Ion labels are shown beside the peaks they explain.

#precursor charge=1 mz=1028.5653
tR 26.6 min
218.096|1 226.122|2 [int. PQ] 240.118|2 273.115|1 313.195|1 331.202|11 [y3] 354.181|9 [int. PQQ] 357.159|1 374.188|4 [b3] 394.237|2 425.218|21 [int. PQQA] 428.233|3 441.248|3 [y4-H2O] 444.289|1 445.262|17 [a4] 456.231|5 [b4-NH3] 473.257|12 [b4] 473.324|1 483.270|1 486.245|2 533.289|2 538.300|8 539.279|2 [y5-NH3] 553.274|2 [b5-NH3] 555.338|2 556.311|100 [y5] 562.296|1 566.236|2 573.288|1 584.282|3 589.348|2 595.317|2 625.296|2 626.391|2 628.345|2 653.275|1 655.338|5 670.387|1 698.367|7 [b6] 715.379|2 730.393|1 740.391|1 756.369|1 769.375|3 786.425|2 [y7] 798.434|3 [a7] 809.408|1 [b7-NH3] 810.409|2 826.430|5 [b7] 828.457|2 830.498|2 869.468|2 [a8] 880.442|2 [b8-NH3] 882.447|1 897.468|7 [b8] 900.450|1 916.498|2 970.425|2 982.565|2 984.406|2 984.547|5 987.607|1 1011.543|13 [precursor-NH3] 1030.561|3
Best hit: KNMVPQQAL, 99%
Modified residues: none
Share of listed intensity explained: 73%
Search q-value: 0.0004

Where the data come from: The analysed material came from Homo sapiens. The peptides were not produced by a protease digestion step. Data acquired on timsTOF SCP.